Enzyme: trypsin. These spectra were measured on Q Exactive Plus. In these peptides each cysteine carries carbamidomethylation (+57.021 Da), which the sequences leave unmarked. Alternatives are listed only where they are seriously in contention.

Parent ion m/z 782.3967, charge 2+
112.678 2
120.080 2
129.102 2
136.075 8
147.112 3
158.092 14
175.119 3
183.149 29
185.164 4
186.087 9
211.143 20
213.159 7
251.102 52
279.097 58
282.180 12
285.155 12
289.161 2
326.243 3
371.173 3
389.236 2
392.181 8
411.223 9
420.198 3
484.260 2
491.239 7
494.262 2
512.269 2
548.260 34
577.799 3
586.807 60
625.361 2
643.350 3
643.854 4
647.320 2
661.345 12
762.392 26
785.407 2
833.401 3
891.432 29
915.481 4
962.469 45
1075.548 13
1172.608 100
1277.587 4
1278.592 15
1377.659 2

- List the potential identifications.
  DYLPLAETIGAMNR
Confidence: 0.99
Close rivals: none

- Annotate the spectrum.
  imm(Y) (136.075), y1-NH3 (158.092), y1 (175.119), int(LP-CO) (183.149), int(LP) (211.143), a2 (251.102), b2 (279.097), int(PLA) (282.180), y2 (289.161), b3 (392.181), int(PLAE) (411.223), y3 (420.198), y4 (491.239), int(PLAET) (512.269), y5 (548.260), y11-H2O^2+ (577.799), y11^2+ (586.807), y12^2+ (643.350), y12^2+ 13C (643.854), y6 (661.345), y7 (762.392), y8 (891.432), y9 (962.469), y10 (1075.548), y11 (1172.608)